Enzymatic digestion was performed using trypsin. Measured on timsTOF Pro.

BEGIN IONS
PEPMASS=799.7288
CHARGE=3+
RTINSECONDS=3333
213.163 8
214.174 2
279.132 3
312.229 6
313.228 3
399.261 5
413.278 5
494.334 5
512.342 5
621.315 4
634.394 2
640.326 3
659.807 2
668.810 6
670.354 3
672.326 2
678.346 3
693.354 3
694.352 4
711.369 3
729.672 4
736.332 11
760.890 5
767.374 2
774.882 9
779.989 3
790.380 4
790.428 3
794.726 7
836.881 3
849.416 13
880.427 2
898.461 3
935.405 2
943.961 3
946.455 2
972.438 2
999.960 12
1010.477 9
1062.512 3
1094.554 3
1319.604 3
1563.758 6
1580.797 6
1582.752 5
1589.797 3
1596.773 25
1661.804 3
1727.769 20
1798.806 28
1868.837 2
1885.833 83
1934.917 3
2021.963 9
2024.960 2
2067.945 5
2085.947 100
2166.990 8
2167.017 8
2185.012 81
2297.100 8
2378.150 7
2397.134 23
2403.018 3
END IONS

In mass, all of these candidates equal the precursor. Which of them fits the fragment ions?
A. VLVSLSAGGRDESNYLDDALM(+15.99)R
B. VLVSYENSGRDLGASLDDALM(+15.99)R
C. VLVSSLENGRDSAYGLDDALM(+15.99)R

Option A.

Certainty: 0.99
Identified fragments:
- 213.16: b2
- 312.23: b3
- 399.26: b4
- 413.28: int(LVSL)
- 494.33: b5-H2O
- 512.34: b5
- 693.35: b14 2+
- 736.33: y6
- 774.88: b15 2+
- 849.42: y7
- 880.43: b17-NH3 2+
- 946.46: b18 2+
- 999.96: y18 2+
- 1727.77: y15
- 1798.81: y16
- 1868.84: y17-NH3
- 1885.83: y17
- 1934.92: y18-CH4SO
- 2021.96: y19-CH4SO
- 2067.95: y19-H2O
- 2085.95: y19
- 2167.02: y20-H2O
- 2185.01: y20